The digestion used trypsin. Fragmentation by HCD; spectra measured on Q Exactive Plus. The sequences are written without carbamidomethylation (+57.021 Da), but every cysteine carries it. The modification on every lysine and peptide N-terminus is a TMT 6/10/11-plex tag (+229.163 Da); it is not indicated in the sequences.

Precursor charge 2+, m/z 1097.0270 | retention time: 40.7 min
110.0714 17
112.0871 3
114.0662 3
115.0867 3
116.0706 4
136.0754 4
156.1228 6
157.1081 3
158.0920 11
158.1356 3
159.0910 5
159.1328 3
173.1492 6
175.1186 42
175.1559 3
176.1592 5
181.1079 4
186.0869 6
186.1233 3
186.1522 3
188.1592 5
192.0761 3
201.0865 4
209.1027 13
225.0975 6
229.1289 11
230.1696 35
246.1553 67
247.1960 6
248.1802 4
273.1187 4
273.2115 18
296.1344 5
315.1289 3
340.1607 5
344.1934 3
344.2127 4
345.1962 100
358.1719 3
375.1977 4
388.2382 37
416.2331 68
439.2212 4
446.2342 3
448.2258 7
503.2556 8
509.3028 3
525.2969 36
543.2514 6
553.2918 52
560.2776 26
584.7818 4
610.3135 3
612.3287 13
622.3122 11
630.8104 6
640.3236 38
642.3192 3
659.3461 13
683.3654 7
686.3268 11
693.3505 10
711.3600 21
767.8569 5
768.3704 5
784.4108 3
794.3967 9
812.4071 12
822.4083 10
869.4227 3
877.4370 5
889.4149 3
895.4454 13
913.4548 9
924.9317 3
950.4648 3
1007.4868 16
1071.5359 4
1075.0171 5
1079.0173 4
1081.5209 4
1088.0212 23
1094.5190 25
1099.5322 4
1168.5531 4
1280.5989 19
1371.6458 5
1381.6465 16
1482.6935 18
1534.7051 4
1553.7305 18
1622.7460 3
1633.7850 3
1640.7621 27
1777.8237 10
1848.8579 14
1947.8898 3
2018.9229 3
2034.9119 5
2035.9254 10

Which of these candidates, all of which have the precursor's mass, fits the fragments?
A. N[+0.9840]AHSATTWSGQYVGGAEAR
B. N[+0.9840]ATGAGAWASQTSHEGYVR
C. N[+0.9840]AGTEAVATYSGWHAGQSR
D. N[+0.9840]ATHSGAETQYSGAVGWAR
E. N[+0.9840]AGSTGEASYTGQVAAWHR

A = N[+0.9840]AHSATTWSGQYVGGAEAR. b and y ions matched to peaks: 35 for A, 8 for B, 8 for C, 15 for D and 13 for E.

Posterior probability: 99%
Peak annotations: 175.1186 y1 | 246.1553 y2 | 375.1977 y3 | 446.2342 y4 | 503.2556 y5 | 560.2776 y6 | 659.3461 y7 | 822.4083 y8 | 950.4648 y9 | 1007.4868 y10 | 1094.5190 y11 | 1280.5989 y12 | 1381.6465 y13 | 1482.6935 y14 | 1553.7305 y15 | 1640.7621 y16 | 1777.8237 y17 | 889.4149 y17^2 | 1848.8579 y18 | 924.9317 y18^2 | 345.1962 b1 | 416.2331 b2 | 553.2918 b3 | 640.3236 b4 | 711.3600 b5 | 812.4071 b6 | 913.4548 b7 | 1099.5322 b8 | 1371.6458 b11 | 686.3268 b11^2 | 1534.7051 b12 | 767.8569 b12^2 | 1633.7850 b13 | 1947.8898 b17 | 2018.9229 b18 | 157.1081 y1-H2O | 158.0920 y1-NH3 | 229.1289 y2-NH3 | 358.1719 y3-NH3 | 543.2514 y6-NH3 | 642.3192 y7-NH3 | 768.3704 y15-H2O^2 | 1622.7460 y16-H2O | 622.3122 b4-H2O | 693.3505 b5-H2O | 794.3967 b6-H2O | 895.4454 b7-H2O | 1081.5209 b8-H2O | 1168.5531 b9-H2O | 584.7818 b9-H2O^2 | 388.2382 a2 | 525.2969 a3 | 612.3287 a4 | 683.3654 a5 | 784.4108 a6 | 1071.5359 a8 | 1088.0212 precursor-H2O^2 | 181.1079 int. AH-CO | 186.0869 int. GQ | 201.0865 int. AE | 209.1027 int. AH | 225.0975 int. HS | 273.1187 int. SGQ | 296.1344 int. AHS | 315.1289 int. GGAE | 110.0714 imm(H) | 112.0871 imm(R-NH3) | 136.0754 imm(Y) | 159.0910 imm(W) | 230.1696 whole tag